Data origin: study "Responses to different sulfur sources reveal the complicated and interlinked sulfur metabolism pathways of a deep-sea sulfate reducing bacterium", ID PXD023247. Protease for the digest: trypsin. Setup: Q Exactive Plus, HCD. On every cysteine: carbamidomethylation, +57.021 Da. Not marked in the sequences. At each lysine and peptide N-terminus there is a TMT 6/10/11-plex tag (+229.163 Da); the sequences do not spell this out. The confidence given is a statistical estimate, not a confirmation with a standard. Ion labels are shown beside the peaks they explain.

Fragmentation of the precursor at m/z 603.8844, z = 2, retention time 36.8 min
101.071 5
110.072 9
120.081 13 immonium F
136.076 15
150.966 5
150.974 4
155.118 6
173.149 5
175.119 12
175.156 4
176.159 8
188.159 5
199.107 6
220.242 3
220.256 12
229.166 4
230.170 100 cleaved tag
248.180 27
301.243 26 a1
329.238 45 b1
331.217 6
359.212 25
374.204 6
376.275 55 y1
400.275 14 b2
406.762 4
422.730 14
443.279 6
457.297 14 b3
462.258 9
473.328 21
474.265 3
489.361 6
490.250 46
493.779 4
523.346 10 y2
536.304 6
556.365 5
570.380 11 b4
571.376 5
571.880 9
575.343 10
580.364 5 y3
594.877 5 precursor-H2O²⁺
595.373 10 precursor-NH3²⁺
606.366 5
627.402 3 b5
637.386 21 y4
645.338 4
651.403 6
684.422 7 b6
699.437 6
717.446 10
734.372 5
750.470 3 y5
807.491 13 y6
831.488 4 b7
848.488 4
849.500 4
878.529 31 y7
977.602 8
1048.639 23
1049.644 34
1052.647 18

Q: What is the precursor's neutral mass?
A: 1205.754 Da, which is the difference m/z − 1.00728 multiplied by 2.

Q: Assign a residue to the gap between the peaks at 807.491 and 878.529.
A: A gap of 71.038 fits alanine (A), residue mass 71.037.

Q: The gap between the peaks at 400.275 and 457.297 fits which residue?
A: With a residue mass of 57.021, glycine (G) matches the gap of 57.022.

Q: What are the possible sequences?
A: VAGIGGFK, 99%

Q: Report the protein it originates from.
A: 3-methyl-2-oxobutanoate hydroxymethyltransferase (panB, A0A6P1Z9Z6), residues 146 to 153.

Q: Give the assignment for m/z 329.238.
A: m/z 329.238: b1, the first residue (V), charge 1+.